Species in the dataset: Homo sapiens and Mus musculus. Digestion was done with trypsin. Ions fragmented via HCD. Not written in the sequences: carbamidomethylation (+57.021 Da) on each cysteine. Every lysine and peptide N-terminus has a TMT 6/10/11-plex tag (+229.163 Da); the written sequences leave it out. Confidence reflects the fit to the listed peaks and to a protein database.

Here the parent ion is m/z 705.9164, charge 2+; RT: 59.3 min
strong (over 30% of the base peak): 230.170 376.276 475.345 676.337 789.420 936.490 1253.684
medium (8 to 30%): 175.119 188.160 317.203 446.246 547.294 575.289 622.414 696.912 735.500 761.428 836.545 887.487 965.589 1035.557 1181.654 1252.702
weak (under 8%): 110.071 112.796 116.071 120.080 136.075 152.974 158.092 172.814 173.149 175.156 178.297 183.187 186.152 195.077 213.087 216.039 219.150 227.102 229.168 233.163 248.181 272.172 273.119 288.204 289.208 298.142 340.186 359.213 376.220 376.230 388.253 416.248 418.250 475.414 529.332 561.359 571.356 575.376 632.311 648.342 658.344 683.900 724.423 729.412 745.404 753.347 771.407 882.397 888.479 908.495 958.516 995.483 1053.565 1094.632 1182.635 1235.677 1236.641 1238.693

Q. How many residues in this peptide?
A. Length: 8 residues.

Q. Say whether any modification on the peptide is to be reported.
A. No, there is none to report.

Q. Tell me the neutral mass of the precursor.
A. In daltons, 1409.818, from (m/z − 1.00728) × 2.

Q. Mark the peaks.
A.
| m/z | ion |
|---|---|
| 120.080 | imm. F |
| 230.170 | intact tag |
| 289.208 | a1 |
| 317.203 | b1 |
| 376.276 | y1 |
| 418.250 | a2 |
| 446.246 | b2 |
| 475.345 | y2 |
| 547.294 | a3 |
| 575.289 | b3 |
| 622.414 | y3 |
| 648.342 | a4 |
| 676.337 | b4 |
| 696.912 | parent-H2O^2+ |
| 735.500 | y4 |
| 761.428 | a5 |
| 771.407 | b5-H2O |
| 789.420 | b5 |
| 836.545 | y5 |
| 908.495 | a6 |
| 936.490 | b6 |
| 965.589 | y6 |
| 1035.557 | b7 |
| 1094.632 | y7 |

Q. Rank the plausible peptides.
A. SEETLFVK
Probability: 99%
Not ruled out: -

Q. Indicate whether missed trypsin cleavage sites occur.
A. It has none.

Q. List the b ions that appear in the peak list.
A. b1, b2, b3, b4, b5, b6 and b7.

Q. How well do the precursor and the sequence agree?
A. m/z calculated: 705.9159. Resulting error: +0.8 ppm.

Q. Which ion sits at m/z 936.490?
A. The annotation at m/z 936.490 is b6, which stands for the first 6 residues (SEETLF), charge 1+.